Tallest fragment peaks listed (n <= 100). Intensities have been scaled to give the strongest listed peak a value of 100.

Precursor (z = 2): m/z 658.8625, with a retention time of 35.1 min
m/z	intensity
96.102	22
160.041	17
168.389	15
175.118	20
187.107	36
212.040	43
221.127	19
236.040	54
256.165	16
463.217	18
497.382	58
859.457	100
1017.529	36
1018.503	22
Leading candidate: SVIGTPGTGTASLR [90%]
Elemental formula: C55H97N17O20 | Error: +0.7 ppm | Share of listed intensity explained: 40% | Backbone bonds with an ion: 4 of 13 | From protein: Nuclear pore protein (ASPBRDRAFT_35918, A0A1L9UYV9) | Residues: 278-291 | Taxon: Aspergillus brasiliensis | Order not shown by the fragments: S1-V2, G4-T5, P6-L13
Peak assignments:
| m/z | ion |
|---|---|
| 175.118 | y1 |
| 187.107 | b2 |
| 859.457 | y9 |
| 1017.529 | y11 |

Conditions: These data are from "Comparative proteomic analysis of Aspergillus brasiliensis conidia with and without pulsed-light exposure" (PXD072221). organism=Aspergillus brasiliensis CBS 101740. Sample details: strain: CBS 101740; material: conidia; treatment: pulsed light; dose: 1.24 J/cm2. Protein cleavage by trypsin. Instrument used: Q Exactive HF.